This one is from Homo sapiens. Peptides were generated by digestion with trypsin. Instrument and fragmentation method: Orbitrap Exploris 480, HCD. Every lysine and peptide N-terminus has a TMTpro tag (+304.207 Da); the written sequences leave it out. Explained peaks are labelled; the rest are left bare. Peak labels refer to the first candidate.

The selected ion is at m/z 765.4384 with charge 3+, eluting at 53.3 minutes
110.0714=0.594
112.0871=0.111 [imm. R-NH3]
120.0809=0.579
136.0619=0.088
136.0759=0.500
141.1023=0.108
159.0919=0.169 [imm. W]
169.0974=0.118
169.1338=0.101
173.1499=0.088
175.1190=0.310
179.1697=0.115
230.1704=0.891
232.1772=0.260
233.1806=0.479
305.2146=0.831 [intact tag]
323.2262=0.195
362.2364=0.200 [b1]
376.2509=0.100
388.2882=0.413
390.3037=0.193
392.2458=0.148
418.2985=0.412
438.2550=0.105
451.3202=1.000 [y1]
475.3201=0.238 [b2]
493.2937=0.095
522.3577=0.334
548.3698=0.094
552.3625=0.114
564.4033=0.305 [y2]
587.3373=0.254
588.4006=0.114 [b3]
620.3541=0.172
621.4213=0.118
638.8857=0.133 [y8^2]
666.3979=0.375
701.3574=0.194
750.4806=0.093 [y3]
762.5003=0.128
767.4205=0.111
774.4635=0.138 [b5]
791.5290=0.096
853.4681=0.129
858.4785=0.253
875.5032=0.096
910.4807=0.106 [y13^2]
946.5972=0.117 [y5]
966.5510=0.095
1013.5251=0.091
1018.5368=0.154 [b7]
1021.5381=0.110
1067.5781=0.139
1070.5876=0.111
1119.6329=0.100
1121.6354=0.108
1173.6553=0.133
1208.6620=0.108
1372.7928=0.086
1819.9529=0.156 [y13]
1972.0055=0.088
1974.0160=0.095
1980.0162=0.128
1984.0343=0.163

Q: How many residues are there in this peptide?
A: The peptide has 15 residues.

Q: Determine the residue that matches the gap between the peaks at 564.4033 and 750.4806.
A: With a residue mass of 186.0793, tryptophan (W) matches the gap of 186.0773.

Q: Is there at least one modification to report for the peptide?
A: No modifications to list.

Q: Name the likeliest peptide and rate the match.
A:
#1 GILADEDSSRPVWLK [very high]